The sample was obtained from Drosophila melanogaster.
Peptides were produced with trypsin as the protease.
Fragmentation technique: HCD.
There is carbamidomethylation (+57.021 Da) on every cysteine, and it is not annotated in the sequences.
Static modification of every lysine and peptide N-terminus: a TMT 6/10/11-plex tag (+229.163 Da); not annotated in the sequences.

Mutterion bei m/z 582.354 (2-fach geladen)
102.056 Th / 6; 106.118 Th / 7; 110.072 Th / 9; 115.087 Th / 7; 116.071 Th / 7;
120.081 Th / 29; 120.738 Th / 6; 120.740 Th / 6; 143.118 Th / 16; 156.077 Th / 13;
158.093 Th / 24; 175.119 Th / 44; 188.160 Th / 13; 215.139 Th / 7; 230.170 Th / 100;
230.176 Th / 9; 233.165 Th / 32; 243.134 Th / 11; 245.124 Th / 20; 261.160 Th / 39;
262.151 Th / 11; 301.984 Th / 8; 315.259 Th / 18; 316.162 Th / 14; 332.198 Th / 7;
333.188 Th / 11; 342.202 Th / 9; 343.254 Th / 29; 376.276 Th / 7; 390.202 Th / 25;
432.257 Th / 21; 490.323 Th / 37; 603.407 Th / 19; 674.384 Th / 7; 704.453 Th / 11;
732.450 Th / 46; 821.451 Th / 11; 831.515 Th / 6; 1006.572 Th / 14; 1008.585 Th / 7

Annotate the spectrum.
intact tag (230.170) | b4 (732.450) | y1 (175.119) | internal-FL (261.160) | b2 (490.323) | internal-FL-CO (233.165) | Imm-F (120.081) | b1 (343.254) | internal-FLE (390.202) | y1-NH3 (158.093) | y4 (432.257) | y2-NH3 (245.124) | b3 (603.407) | a1 (315.259) | y3-NH3 (316.162) | y3 (333.188) | internal-LE (243.134) | y2 (262.151) | y7 (821.451) | a4 (704.453) | internal-LEV (342.202) | internal-LE-CO (215.139) | y6 (674.384) | Imm-E (102.056) | b5 (831.515)

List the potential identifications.
IFLEVASR
P(correct): 99%

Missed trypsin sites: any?
The peptide contains none.

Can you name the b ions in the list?
b1, b2, b3, b4 and b5.

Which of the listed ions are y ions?
y1, y2, y3, y4, y6 and y7.